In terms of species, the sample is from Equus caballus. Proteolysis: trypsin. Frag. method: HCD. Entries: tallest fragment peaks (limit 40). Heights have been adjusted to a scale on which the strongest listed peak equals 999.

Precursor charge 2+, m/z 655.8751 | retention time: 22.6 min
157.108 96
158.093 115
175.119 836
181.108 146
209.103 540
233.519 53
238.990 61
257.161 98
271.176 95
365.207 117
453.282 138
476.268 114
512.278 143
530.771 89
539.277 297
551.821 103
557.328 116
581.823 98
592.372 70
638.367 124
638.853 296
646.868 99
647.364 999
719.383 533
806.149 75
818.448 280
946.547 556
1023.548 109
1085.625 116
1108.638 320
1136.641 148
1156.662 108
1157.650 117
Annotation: y1-H2O (157.11), y1-NH3 (158.09), y1 (175.12), a2 (181.11), b2 (209.10), y2-NH3 (271.18), b3 (365.21), b4-NH3 (476.27), b9^2+ (512.28), b5 (592.37), precursor-H2O^2+ (646.87), precursor-NH3^2+ (647.36), y6 (719.38), y7 (818.45), y8 (946.55), b9 (1023.55), y9-NH3 (1085.63), a10 (1108.64), b10 (1136.64), y10-NH3 (1156.66)
Best match: HARKVPNGYLR (99%)
Mods: none
Monoisotopic mass: 1309.7367 Da
Mass error: -0.8 ppm
Share of listed intensity explained: 77%
Bond coverage: 6 of 10
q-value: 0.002
Source protein: Tartrate-resistant acid phosphatase type 5 (ACP5, F6WFF6)
Species: Equus caballus
Order taken from the database: H1-A2, P6-Y9